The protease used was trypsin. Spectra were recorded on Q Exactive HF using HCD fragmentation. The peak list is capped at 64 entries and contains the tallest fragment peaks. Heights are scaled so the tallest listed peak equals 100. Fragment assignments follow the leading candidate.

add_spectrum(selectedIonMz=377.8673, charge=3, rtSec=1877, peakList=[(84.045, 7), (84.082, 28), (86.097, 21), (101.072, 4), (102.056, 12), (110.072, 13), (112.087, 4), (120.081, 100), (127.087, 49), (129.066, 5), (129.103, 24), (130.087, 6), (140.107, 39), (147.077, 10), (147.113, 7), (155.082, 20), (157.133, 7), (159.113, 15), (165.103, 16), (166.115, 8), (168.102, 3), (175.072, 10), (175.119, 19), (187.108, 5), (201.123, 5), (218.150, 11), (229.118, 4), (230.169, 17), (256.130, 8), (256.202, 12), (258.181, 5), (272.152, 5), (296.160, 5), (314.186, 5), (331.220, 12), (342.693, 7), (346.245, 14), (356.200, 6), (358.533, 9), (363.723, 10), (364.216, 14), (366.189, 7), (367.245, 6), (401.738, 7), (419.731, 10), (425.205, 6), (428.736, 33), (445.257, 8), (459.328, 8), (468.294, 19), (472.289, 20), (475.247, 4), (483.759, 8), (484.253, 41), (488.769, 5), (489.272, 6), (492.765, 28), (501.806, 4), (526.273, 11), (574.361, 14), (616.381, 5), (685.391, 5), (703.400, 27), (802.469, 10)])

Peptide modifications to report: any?
Yes. Modification(s): propionylation on K4.

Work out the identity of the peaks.
175.119 is y1+, 331.220 is y2+, 166.115 is y2++, 272.152 is y4++, 364.216 is y5++, 428.736 is y6++, 492.765 is y7++, 526.273 is y4-NH3+, 419.731 is y6-H2O++, 483.759 is y7-H2O++, 484.253 is y7-NH3++, 84.045 is E-H2O immonium, 101.072 is Q immonium, 102.056 is E immonium, 112.087 is R-NH3 immonium, 120.081 is F immonium

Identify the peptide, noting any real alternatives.
FQEK[+56.0262]PDRR [90%]

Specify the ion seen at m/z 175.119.
The identity of the m/z 175.119 peak is y1+: the last residue (R), charge 1+.

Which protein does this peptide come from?
Secernin-1 (SCRN1, Q12765), residues 337 to 344.

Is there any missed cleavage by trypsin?
The chain stayed uncut after R7, which makes 1.